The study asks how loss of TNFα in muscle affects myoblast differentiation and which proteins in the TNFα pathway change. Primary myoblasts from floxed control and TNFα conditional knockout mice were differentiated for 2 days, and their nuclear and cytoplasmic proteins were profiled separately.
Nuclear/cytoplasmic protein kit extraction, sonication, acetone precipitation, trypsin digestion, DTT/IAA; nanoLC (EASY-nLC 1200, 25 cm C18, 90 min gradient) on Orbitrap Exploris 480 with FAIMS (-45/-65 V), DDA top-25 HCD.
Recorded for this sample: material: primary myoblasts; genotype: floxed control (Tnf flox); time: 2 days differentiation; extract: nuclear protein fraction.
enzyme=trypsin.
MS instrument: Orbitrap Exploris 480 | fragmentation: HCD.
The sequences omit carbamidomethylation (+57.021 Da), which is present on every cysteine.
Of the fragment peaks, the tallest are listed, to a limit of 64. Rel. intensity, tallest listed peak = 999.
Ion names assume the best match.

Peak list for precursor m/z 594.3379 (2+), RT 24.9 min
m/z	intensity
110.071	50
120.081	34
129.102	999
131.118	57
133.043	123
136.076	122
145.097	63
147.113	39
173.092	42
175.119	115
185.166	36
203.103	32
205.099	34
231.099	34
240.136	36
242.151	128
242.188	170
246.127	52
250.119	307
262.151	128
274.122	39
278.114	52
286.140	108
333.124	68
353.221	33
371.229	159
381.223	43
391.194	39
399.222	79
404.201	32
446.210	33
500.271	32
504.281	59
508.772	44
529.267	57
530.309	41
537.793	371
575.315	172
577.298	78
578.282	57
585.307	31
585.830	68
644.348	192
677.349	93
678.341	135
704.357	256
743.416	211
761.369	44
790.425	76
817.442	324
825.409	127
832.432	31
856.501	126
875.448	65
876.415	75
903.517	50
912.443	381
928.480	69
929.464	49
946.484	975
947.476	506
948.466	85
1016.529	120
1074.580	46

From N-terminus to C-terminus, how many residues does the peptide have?
Residue count: 10.

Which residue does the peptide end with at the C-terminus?
Arginine (R)

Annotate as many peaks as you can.
175.119 is y1 +R | 262.151 is y2 +S | 391.194 is y3 +E | 504.281 is y4 +I | 575.315 is y5 +A | 704.357 is y6 +E | 817.442 is y7 +L | 946.484 is y8 +E | 1074.580 is y9 +K | 537.793 is y9^2 | 242.188 is b2 +IK | 371.229 is b3 +E | 928.480 is y8-H2O | 929.464 is y8-NH3 | 353.221 is b3-H2O | 500.271 is internal-KELE

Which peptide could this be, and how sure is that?
IKELEAIESR [almost certain, 99%]

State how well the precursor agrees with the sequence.
The expected m/z is 594.3352, making the error +4.6 ppm.

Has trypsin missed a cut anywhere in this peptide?
Yes, 1: after K2.

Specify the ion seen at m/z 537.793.
The ion at m/z 537.793 is y9^2, corresponding to the last 9 residues (KELEAIESR), charge 2+.

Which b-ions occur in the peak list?
b2 and b3.